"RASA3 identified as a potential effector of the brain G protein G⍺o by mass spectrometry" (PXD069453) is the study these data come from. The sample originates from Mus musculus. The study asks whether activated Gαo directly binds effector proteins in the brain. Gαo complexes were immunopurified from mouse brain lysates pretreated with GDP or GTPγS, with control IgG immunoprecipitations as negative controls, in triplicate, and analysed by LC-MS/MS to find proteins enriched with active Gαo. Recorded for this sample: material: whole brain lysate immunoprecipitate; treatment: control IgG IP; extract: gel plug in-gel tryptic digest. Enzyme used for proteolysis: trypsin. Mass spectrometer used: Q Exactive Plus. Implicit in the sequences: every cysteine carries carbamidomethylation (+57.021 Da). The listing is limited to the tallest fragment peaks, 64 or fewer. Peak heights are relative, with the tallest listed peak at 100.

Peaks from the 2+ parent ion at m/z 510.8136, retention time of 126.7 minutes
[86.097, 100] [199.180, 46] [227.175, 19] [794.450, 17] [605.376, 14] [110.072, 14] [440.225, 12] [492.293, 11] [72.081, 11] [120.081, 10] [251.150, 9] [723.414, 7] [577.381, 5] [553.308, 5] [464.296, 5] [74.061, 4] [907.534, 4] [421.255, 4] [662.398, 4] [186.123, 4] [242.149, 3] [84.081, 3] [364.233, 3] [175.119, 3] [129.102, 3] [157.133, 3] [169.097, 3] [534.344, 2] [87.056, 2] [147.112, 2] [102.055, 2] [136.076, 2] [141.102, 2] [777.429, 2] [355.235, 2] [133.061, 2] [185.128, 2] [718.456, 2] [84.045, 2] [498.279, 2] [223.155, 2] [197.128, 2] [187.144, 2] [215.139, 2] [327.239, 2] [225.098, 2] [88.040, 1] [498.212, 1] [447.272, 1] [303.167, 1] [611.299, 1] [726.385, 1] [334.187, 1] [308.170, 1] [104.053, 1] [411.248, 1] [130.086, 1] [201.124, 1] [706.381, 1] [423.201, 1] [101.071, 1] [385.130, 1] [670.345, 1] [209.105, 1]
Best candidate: ILAGILHLGN
Confidence in the match: medium, 80%
Lower-ranked matches: LLAGILHLGN (very low, 15%)
Neutral mass: 1019.613 Da
Ions assigned (best match): imm(L/I) 86.097, imm(N) 87.056, imm(H) 110.072, y1 133.061, int LA-28 157.133, int LA 185.128, a2 199.180, int LH-28 223.155, b2 227.175, int LAG 242.149, int LH 251.150, y3 303.167, int HLG 308.170, a4 327.239, b4 355.235, int ILH 364.233, int GILH 421.255, y4-17 423.201, y4 440.225, y5 553.308, y7-17 706.381, b7 718.456, y7 723.414, y8-17 777.429, y8 794.450, y9 907.534